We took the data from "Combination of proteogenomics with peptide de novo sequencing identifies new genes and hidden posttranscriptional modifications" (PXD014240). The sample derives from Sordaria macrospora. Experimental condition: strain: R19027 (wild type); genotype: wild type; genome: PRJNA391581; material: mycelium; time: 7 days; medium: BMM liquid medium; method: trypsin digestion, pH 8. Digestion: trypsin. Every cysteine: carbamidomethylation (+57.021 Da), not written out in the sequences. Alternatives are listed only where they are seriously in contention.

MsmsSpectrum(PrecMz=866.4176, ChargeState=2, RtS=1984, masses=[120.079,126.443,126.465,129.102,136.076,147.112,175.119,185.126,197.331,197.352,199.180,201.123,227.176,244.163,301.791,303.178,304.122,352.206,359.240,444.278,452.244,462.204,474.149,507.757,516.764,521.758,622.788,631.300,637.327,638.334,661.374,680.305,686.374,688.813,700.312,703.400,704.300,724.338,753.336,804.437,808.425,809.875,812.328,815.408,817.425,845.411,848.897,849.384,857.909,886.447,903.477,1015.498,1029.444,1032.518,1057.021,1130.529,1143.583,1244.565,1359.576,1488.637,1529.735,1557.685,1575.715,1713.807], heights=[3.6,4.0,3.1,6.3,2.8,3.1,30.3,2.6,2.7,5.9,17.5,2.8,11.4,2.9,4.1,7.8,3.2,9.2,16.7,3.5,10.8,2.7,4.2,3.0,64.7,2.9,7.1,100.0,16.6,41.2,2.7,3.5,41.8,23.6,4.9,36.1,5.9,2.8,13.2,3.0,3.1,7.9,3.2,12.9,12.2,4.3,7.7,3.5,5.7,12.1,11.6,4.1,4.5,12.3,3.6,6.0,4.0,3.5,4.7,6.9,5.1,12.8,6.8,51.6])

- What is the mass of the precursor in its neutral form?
  With 1.00728 as the proton mass, (m/z − 1.00728) × 2 = 1730.821 Da.

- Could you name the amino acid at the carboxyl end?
  That is arginine (R).

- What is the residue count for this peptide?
  14 residues.

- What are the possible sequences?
  - LLEDNDEAEPFRQR (prob. 99%)

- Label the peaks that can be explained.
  [(175.12, "y1"), (303.18, "y2"), (703.40, "y5"), (903.48, "y7"), (452.24, "y7^2"), (1032.52, "y8"), (516.76, "y8^2"), (631.30, "y10^2"), (688.81, "y11^2"), (753.34, "y12^2"), (809.88, "y13^2"), (227.18, "b2"), (700.31, "b6"), (1029.44, "b9"), (686.37, "y5-NH3"), (815.41, "y6-NH3"), (886.45, "y7-NH3"), (1015.50, "y8-NH3"), (507.76, "y8-H2O^2"), (1130.53, "y9-NH3"), (1244.57, "y10-NH3"), (622.79, "y10-NH3^2"), (680.31, "y11-NH3^2"), (1488.64, "y12-NH3"), (812.33, "b7-NH3"), (199.18, "a2"), (857.91, "prec-NH3^2"), (474.15, "int(EDND)"), (120.08, "imm F")]

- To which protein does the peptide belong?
  Xaa-Pro aminopeptidase (SMACR_04549, A0A8S8ZHE1), residues 79 to 92.

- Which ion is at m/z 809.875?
  Peak m/z 809.875 -> y13^2: the last 13 residues (LEDNDEAEPFRQR), charge 2+.

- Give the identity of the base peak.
  Ion y10^2 is the peak at m/z 631.300: the last 10 residues (NDEAEPFRQR), charge 2+.